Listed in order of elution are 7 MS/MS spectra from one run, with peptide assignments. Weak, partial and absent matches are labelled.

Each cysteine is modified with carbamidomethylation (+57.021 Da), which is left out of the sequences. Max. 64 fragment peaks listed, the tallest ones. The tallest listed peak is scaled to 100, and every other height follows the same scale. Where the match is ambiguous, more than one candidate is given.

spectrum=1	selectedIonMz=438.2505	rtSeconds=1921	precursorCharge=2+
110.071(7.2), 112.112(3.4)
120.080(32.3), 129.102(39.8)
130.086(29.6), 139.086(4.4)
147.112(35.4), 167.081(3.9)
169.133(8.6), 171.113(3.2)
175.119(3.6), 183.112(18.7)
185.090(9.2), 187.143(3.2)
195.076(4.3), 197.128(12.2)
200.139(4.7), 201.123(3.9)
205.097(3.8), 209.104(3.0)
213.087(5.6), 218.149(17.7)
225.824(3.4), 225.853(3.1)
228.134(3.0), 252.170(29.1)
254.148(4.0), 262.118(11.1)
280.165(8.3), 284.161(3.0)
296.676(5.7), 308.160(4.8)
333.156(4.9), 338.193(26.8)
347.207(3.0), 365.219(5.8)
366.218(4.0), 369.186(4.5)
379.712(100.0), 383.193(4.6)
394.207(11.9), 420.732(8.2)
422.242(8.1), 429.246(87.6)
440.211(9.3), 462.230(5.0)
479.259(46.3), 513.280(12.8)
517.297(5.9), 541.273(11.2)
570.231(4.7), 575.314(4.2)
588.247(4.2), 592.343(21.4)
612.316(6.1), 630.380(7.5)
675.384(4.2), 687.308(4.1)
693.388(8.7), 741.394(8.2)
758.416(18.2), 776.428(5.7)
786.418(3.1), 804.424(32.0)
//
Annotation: 147.112 (y1), 218.149 (y2), 365.219 (y3), 422.242 (y4), 479.259 (y5), 592.343 (y6), 296.676 (y6++), 693.388 (y7), 776.428 (y8), 183.112 (b2), 284.161 (b3), 129.102 (y1-H2O), 130.086 (y1-NH3), 200.139 (y2-H2O), 201.123 (y2-NH3), 347.207 (y3-H2O), 462.230 (y5-NH3), 575.314 (y6-NH3), 675.384 (y7-H2O), 338.193 (y7-H2O++), 758.416 (y8-H2O), 379.712 (y8-H2O++), 429.246 (parent-H2O++), 167.081 (internal T(-h2o)T-H2O), 171.113 (internal LG), 185.090 (internal T(-h2o)T), 205.097 (internal GF), 228.134 (internal LGG), 262.118 (internal GGF), 333.156 (internal GGFA), 120.080 (imm F)
Hits: {"VT(-h2o)TLGGFAK": "85%"}
Mass error: -5.5 ppm
Intensity explained: 70%
Bond coverage: 8 of 8

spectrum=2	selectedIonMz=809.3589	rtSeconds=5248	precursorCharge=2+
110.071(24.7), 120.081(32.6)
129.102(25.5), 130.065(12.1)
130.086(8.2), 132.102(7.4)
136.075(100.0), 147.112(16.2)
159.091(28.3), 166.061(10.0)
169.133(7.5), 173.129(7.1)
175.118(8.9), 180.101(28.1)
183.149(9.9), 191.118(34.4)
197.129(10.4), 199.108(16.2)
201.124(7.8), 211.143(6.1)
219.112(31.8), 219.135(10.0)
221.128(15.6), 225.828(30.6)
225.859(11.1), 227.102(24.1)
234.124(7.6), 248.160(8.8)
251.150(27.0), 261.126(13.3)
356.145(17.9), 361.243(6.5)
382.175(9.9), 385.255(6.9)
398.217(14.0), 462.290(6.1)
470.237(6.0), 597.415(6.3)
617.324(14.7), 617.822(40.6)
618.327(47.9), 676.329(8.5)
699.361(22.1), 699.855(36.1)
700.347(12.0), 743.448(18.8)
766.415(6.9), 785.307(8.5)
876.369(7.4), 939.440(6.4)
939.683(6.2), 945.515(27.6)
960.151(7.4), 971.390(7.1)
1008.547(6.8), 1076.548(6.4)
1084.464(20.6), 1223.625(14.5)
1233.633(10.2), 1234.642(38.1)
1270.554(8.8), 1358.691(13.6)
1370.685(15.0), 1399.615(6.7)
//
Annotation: 132.102 (y1), 219.135 (y2), 785.307 (b8), 971.390 (b9), 1084.464 (b10), 1270.554 (b11), 1399.615 (b12), 201.124 (y2-H2O), 110.071 (imm H), 159.091 (imm W)
Hits: {"SHEGTSGEWIWESL": "85%"}
Mass error: -4.6 ppm
Intensity explained: 12%
Bond coverage: 6 of 13
Termini: one end was not made by the enzyme

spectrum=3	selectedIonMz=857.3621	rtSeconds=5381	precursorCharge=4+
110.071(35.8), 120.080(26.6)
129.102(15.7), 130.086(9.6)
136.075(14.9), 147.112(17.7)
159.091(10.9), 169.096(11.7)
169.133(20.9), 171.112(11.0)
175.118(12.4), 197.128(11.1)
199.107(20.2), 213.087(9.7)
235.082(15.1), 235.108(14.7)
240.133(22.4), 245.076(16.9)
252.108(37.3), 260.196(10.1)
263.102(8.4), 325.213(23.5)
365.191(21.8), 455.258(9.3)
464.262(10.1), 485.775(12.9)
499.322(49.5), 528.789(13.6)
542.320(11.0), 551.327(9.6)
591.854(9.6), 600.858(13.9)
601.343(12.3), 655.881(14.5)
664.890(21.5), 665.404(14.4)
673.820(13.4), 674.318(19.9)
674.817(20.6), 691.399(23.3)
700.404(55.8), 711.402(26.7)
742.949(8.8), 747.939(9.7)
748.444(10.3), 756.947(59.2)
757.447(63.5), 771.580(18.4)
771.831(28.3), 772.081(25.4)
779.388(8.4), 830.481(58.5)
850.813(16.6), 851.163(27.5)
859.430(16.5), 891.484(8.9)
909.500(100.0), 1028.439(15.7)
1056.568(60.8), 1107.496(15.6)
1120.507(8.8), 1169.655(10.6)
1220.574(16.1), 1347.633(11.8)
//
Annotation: 147.112 (y1), 260.196 (y2), 1107.496 (y8), 1220.574 (y9), 674.817 (y10++), 245.076 (b2), 129.102 (y1-H2O), 130.086 (y1-NH3), 110.071 (imm H), 120.080 (imm F), 136.075 (imm Y), 159.091 (imm W)
Hits: {"EDVPVEMSNGEPGCHYFEQLHYN(deam)DMWLK isolated at M+1": "55%"}

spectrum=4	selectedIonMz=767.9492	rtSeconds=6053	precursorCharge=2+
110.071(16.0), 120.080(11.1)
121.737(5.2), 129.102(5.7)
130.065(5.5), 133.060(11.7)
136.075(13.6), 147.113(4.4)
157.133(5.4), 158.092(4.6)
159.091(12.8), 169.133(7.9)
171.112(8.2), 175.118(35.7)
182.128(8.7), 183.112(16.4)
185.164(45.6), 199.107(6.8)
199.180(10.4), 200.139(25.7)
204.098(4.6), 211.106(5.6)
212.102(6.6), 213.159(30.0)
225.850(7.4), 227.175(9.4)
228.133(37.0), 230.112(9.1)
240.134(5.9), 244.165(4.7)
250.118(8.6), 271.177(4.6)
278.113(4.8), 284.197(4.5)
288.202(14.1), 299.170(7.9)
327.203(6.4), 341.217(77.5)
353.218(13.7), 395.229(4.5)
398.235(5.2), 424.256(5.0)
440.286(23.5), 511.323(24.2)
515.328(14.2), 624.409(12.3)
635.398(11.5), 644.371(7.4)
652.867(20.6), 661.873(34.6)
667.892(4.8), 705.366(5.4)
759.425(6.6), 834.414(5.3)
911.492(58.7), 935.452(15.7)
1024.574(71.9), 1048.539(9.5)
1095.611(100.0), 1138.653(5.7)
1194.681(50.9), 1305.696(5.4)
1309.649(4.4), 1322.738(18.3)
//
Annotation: 175.118 (y1), 288.202 (y2), 515.328 (y4), 644.371 (y5), 911.492 (y8), 1024.574 (y9), 1095.611 (y10), 1194.681 (y11), 1322.738 (y12), 661.873 (y12++), 213.159 (b2), 341.217 (b3), 440.286 (b4), 511.323 (b5), 624.409 (b6), 158.092 (y1-NH3), 271.177 (y2-NH3), 652.867 (y12-H2O++), 185.164 (a2), 171.112 (internal VA), 183.112 (internal LN(-nh3)-CO), 199.180 (internal IL-CO), 200.139 (internal VQ-CO), 211.106 (internal LN(-nh3)), 227.175 (internal IL), 228.133 (internal VQ), 284.197 (internal VAL), 299.170 (internal QVA), 327.203 (internal VQV)
Hits: {"IVQVALN(-nh3)GLENILR": "70%"}

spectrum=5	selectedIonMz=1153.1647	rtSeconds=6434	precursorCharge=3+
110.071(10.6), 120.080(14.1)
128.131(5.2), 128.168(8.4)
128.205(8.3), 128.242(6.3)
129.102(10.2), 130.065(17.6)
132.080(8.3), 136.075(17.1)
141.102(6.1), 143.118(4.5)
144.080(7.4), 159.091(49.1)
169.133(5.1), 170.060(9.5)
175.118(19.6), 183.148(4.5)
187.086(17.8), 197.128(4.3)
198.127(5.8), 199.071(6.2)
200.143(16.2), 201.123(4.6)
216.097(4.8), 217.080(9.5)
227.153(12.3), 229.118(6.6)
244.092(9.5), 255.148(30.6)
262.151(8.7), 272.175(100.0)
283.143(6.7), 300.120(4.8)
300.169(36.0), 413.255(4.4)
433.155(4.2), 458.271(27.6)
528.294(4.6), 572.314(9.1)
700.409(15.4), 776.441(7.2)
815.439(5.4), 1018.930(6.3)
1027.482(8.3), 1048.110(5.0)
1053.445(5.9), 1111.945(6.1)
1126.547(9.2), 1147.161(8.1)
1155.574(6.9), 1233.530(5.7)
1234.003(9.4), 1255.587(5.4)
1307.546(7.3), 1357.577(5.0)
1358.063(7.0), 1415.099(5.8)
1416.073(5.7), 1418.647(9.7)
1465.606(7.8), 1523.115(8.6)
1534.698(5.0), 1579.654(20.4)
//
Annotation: 175.118 (y1), 262.151 (y2), 458.271 (y4), 572.314 (y5), 700.409 (y6), 815.439 (y7), 1027.482 (y9), 1126.547 (y10), 1255.587 (y11), 1418.647 (y12), 1018.930 (y17++), 1233.530 (y20++), 1357.577 (y22++), 1415.099 (y23++), 1465.606 (y24++), 1523.115 (y25++), 1579.654 (y26++), 1053.445 (y26+++), 300.169 (b2), 413.255 (b3), 272.175 (a2), 1147.161 (parent-H2O+++), 169.133 (internal PV-CO), 197.128 (internal PV), 199.071 (internal DT-H2O), 201.123 (internal LD-CO), 216.097 (internal NE-CO), 217.080 (internal DT), 229.118 (internal LD), 244.092 (internal NE), 433.155 (internal DTDT), 120.080 (imm F), 136.075 (imm Y), 159.091 (imm W)
Hits: {"WILDTDTFNEWMNEEDYEVN(-nh3)DDKNPVSR": "70%"}

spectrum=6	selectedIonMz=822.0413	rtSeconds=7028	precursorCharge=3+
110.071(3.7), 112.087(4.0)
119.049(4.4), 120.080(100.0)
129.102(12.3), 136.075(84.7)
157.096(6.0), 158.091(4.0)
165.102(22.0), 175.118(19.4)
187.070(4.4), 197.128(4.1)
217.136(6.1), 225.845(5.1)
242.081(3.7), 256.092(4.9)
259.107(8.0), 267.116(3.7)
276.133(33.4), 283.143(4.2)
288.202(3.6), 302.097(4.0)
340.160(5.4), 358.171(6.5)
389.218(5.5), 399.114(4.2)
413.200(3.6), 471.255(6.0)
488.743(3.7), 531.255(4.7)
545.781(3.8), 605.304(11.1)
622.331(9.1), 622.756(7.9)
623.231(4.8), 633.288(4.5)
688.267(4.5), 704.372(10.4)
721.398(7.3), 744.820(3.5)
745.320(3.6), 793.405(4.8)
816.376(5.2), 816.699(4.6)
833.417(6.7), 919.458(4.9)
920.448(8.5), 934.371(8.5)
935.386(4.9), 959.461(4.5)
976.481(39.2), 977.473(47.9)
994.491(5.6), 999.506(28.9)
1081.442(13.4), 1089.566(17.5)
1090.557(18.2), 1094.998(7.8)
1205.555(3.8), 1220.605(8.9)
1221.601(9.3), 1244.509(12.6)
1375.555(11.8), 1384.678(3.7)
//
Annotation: 175.118 (y1), 288.202 (y2), 622.331 (y5), 721.398 (y6), 919.458 (y8), 976.481 (y9), 488.743 (y9++), 1089.566 (y10), 1220.605 (y11), 1094.998 (y19++), 276.133 (b2), 389.218 (b3), 633.288 (b5), 934.371 (b8), 1081.442 (b9), 1244.509 (b10), 1375.555 (b11), 158.091 (y1-NH3), 605.304 (y5-NH3), 704.372 (y6-NH3), 833.417 (y7-NH3), 959.461 (y9-NH3), 259.107 (b2-NH3), 129.102 (internal VG-CO), 157.096 (internal VG), 187.070 (internal GE), 256.092 (internal GS(-h2o)E), 302.097 (internal DGE), 112.087 (imm R-NH3), 120.080 (imm F), 136.075 (imm Y), 1221.601 (y11 isotope)
Hits: {"FQLEDDGEFYMIGS(-h2o)EVGNYLR": "65%", "FQLEDDGEFYMIGSE(-h2o)VGNYLR": "25%"}
The doubt is over which residue is modified.

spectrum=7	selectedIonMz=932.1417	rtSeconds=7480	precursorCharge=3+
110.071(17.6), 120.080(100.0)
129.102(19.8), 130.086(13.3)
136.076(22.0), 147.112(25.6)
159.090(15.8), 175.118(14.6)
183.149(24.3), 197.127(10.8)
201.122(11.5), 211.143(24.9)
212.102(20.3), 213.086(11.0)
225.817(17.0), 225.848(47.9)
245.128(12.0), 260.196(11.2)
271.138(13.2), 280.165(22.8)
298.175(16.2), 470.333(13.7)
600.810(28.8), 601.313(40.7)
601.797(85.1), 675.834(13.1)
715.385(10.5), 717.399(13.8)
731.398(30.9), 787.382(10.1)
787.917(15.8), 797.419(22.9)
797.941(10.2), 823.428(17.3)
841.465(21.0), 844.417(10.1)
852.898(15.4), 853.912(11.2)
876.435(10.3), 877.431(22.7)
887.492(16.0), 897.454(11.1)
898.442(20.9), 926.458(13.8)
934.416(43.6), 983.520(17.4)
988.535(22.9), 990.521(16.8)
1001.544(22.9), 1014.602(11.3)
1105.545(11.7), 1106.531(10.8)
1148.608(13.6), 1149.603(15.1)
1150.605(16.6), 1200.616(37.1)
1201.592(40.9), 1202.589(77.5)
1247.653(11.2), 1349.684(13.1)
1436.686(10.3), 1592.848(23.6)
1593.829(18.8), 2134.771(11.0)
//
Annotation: 147.112 (y1), 260.196 (y2), 470.333 (y4), 717.399 (y6), 877.431 (y7), 990.521 (y8), 1105.545 (y9), 1202.589 (y10), 601.797 (y10++), 1349.684 (y11), 1436.686 (y12), 897.454 (y15++), 731.398 (b6), 887.492 (b8), 1001.544 (b9), 1148.608 (b10), 1592.848 (b14), 129.102 (y1-H2O), 130.086 (y1-NH3), 983.520 (b9-H2O), 787.917 (b14-H2O++), 926.458 (parent-NH3+++), 183.149 (internal PL-CO), 201.122 (internal LS), 211.143 (internal PL), 213.086 (internal PN(deam)), 245.128 (internal FP), 271.138 (internal GVN), 280.165 (internal PLS-H2O), 298.175 (internal PLS), 120.080 (imm F), 1149.603 (b10 isotope), 1150.605 (b10 2nd isotope)
Hits: {"NKDFLLGVNFPLSFPN(deam)LCSCPLLK": "98%"}
Mass error: -7.2 ppm
Intensity explained: 55%
Bond coverage: 14 of 23

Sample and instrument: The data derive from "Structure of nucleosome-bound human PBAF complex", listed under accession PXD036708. The material is from Homo sapiens. Protease used: trypsin. The peptide ions were fragmented by HCD; the mass spectrometer was Q Exactive.